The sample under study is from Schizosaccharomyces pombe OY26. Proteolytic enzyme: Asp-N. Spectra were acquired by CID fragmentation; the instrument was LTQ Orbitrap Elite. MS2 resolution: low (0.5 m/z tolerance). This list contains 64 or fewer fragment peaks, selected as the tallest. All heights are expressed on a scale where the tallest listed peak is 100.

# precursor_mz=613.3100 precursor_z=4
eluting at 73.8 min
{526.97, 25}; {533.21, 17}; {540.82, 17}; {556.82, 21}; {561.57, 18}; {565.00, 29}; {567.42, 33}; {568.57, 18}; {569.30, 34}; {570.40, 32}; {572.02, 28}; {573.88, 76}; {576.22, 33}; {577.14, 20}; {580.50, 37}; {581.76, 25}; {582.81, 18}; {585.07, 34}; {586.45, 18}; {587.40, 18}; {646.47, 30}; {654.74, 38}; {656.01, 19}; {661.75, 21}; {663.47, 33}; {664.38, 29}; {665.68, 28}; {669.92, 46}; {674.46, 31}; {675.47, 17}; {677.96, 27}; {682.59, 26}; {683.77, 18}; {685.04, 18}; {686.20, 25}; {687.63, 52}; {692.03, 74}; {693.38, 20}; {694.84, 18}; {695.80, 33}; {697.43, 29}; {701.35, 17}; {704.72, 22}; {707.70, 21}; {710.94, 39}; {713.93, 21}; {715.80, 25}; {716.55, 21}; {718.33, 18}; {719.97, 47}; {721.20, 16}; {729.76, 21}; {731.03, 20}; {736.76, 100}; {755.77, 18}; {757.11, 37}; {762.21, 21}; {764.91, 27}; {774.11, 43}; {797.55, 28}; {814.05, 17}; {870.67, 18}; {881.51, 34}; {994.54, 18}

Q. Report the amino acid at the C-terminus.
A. That is leucine or isoleucine (L/I).

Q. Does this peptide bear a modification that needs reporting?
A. No, there is none to report.

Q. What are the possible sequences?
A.
1) DKWSGHNLNSWLGKKTESSYL	strong, 95%

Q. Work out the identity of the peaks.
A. y13++ 757.11; y15++ 870.67; y18+++ 674.46; b9++ 526.97; b11++ 663.47; b12++ 719.97

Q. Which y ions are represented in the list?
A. y13, y15 and y18.

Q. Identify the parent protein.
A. Stress response protein ish1 (ish1, Q9Y7X6), residues 71 to 91.

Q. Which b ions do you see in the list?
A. b9, b11 and b12.

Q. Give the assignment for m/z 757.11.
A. For m/z 757.11, the assignment is y13++: the last 13 residues (NSWLGKKTESSYL), charge 2+.